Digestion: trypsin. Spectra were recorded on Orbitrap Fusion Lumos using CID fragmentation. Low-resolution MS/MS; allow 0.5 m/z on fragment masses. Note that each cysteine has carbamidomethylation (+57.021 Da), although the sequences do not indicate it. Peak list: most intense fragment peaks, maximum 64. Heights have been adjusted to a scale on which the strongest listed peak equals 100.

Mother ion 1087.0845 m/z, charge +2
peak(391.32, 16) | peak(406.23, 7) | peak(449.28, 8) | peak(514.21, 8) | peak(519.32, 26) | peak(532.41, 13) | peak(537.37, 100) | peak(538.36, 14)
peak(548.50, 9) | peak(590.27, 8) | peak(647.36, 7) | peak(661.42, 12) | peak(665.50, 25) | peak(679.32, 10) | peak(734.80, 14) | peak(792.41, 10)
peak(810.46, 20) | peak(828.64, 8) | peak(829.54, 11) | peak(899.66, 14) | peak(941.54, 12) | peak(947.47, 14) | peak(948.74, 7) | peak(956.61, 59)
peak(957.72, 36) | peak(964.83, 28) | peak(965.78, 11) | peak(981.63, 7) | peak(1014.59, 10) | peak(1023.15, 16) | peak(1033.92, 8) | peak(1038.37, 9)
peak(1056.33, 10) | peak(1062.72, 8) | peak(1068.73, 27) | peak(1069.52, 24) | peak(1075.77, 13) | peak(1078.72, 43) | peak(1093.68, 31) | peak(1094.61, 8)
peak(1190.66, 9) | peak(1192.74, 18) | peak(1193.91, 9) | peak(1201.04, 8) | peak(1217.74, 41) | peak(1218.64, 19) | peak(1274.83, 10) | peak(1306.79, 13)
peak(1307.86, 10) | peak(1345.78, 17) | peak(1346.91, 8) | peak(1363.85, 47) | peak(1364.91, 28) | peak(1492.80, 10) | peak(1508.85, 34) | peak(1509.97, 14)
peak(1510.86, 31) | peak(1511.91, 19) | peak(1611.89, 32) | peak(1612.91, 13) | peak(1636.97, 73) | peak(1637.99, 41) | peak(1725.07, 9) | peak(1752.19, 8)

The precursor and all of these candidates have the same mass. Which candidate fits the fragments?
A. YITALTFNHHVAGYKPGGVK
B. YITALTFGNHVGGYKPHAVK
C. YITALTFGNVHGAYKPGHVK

The peptide is YITALTFGNVHGAYKPGHVK (C). Matched b and y ions per candidate: 8 for A, 16 for B and 22 for C.

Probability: 99%
Interpreted peaks:
* 449.28 = b4
* 519.32 = y5-H2O
* 537.37 = y5
* 538.36 = y5 iso1
* 647.36 = y6-H2O
* 665.50 = y6
* 810.46 = b7
* 828.64 = y7
* 899.66 = y8
* 956.61 = y9
* 957.72 = y9 iso1
* 964.83 = b18 2+
* 981.63 = b9
* 1062.72 = b10-H2O
* 1093.68 = y10
* 1094.61 = y10 iso1
* 1192.74 = y11
* 1193.91 = y11 iso1
* 1217.74 = b11
* 1218.64 = b11 iso1
* 1274.83 = b12
* 1306.79 = y12
* 1307.86 = y12 iso1
* 1345.78 = b13
* 1346.91 = b13 iso1
* 1363.85 = y13
* 1364.91 = y13 iso1
* 1508.85 = b14
* 1509.97 = b14 iso1
* 1510.86 = y14
* 1511.91 = y14 iso1
* 1611.89 = y15
* 1612.91 = y15 iso1
* 1636.97 = b15
* 1637.99 = b15 iso1
* 1725.07 = y16